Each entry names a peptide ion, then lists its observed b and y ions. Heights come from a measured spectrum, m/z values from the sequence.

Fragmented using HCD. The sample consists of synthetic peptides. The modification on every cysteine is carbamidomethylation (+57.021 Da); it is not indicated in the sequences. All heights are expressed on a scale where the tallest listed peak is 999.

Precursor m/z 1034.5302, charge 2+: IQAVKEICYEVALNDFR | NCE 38
175.119	261	y1+
242.150	987	b2+
313.187	999	b3+
322.187	505	y2+
412.255	65	b4+
551.257	59	y4+
664.341	54	y5+
669.393	94	b6+
735.378	164	y6+
834.447	265	y7+
963.489	100	y8+
1126.553	264	y9+
1286.583	449	y10+
1399.667	282	y11+
1528.710	242	y12+
1656.805	83	y13+

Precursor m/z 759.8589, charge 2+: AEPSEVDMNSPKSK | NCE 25
147.113	5	y1+
201.087	46	b2+
234.145	11	y2+
459.293	23	y4+
514.214	12	b5+
546.325	11	y5+
567.777	2	y10++
611.293	7	y11++
613.283	19	b6+
659.819	999	y12++
724.340	15	y13++
728.310	11	b7+
791.408	26	y7+
859.350	7	b8+
906.435	48	y8+
973.393	3	b9+
1005.503	38	y9+
1060.425	3	b10+
1134.546	14	y10+
1221.578	18	y11+
1285.573	2	b12+
1318.631	57	y12+

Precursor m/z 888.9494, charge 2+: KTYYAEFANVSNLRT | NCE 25
230.150	236	b2+
276.167	171	y2+
389.251	140	y3+
393.213	223	b3+
503.294	190	y4+
556.277	325	b4+
590.326	706	y5+
627.314	423	b5+
689.394	227	y6+
692.846	48	y12++
756.356	406	b6+
774.378	63	y13++
803.437	615	y7+
824.902	80	y14++
829.420	667	b14++
874.474	957	y8+
903.425	339	b7+
974.462	270	b8+
1021.543	999	y9+
1088.505	90	b9+
1150.585	814	y10+
1187.573	214	b10+
1221.622	956	y11+
1274.605	37	b11+
1384.686	516	y12+
1388.648	33	b12+
1501.732	70	b13+
1547.749	445	y13+
1648.797	366	y14+

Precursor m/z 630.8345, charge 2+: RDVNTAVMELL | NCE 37
132.102	148	y1+
245.186	197	y2+
272.135	25	b2+
293.651	24	b5++
329.169	118	b6++
371.204	17	b3+
378.704	74	b7++
485.247	28	b4+
586.294	133	b5+
657.331	539	b6+
756.400	999	b7+
887.440	423	b8+
1016.483	888	b9+
1129.567	31	b10+

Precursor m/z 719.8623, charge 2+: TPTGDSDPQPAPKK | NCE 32
147.113	73	y1+
199.108	216	b2+
372.261	401	y3+
472.204	111	b5+
540.350	389	y5+
620.812	179	y12++
669.338	462	y13++
674.263	574	b7+
765.462	999	y7+
967.521	194	y9+
996.427	114	b10+
1139.569	234	y11+
1240.617	328	y12+